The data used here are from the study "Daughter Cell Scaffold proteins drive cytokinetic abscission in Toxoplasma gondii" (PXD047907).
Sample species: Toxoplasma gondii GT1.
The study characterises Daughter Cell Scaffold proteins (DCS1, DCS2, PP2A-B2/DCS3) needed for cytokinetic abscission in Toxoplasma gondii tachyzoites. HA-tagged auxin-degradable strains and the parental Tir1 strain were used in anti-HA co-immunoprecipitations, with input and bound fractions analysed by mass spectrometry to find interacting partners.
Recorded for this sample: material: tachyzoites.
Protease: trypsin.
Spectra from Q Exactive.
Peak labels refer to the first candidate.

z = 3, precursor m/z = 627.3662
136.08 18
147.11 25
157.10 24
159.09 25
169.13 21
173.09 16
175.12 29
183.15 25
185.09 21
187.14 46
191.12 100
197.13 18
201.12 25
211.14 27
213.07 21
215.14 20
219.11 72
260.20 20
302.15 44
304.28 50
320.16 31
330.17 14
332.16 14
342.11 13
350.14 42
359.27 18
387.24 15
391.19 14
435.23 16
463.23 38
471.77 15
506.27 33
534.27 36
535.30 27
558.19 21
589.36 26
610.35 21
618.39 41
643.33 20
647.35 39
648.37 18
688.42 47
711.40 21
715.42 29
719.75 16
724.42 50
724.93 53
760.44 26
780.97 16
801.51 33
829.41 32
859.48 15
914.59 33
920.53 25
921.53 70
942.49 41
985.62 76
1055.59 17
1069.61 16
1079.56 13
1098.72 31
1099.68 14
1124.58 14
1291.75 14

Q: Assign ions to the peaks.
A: 147.11 -> y1 +K, 260.20 -> y2 +L, 359.27 -> y3 +V, 589.36 -> y5 +TE, 688.42 -> y6 +V, 801.51 -> y7 +I, 914.59 -> y8 +L, 985.62 -> y9 +A, 1098.72 -> y10 +L, 618.39 -> y11^2 +H, 724.42 -> y13^2 +PD, 780.97 -> y14^2 +I, 219.11 -> b2 +FA, 320.16 -> b3 +T, 1291.75 -> b12, 715.42 -> y13-18^2, 302.15 -> b3-18, 191.12 -> a2, 330.17 -> int. VTE, 350.14 -> int. PDH, 463.23 -> int. IPDH, 534.27 -> int. PDHLA, 647.35 -> int. PDHLAL, 724.93 -> y13^2 isotope

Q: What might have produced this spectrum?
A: FATIPDHLALIVTEVLK
Probability: 99%

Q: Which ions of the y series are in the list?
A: y1, y2, y3, y5, y6, y7, y8, y9, y10, y11, y13 and y14.

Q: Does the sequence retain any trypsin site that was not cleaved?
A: Missed cleavages: none.

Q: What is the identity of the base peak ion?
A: m/z 191.12 is a2: the first 2 residues (FA), charge 1+, minus CO.